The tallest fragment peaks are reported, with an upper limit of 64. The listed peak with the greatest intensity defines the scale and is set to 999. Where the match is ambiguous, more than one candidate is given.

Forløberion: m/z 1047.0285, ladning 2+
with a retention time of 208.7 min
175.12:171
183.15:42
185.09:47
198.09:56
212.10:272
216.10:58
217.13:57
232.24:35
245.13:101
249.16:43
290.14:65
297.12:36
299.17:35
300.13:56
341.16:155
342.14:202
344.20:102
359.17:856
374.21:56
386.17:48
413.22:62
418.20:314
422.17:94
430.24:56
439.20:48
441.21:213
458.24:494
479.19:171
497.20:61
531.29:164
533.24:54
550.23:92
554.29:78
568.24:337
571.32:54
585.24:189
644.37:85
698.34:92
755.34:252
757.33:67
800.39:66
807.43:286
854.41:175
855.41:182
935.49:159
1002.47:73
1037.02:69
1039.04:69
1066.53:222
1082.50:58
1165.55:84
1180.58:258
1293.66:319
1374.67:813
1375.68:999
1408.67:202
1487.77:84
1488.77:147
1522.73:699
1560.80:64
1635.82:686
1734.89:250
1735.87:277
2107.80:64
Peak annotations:
175.12: y1
212.10: b2
217.13: PF-CO internal
245.13: PF internal
290.14: y2
341.16: b3-H2O
342.14: b3-NH3
344.20: PFV internal
359.17: b3
418.20: y3
430.24: a4
441.21: b4-NH3
458.24: b4
531.29: y4
554.29: b5-NH3
571.32: b5
644.37: y5
800.39: b7
807.43: y6
935.49: y7
1066.53: y8
1180.58: y9
1293.66: y10
1408.67: y11
1522.73: y12
1635.82: y13
1734.89: y14
Assignment: NPFVINDLNMQYLIQDR
P(correct): 99%
Modified residues: none; Error: +0.6 ppm; Share of listed intensity explained: 56%; Backbone bonds with an ion: 15 of 16; Measured neutral mass: 2092.042 Da; Stretches of unproven order: N1-P2
Likely co-fragmented peptide: QSGGTTALPLYFVGLYC(+57.02)DK, charge 2, m/z 1045.52; its peaks: b2 216.10, y3 422.17, y6 755.34, y7 854.41, y11 1374.67

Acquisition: The specimen is from Homo sapiens. Experimental condition: strain: LoVo. The proteins were cleaved with trypsin. Fragmentation type: HCD.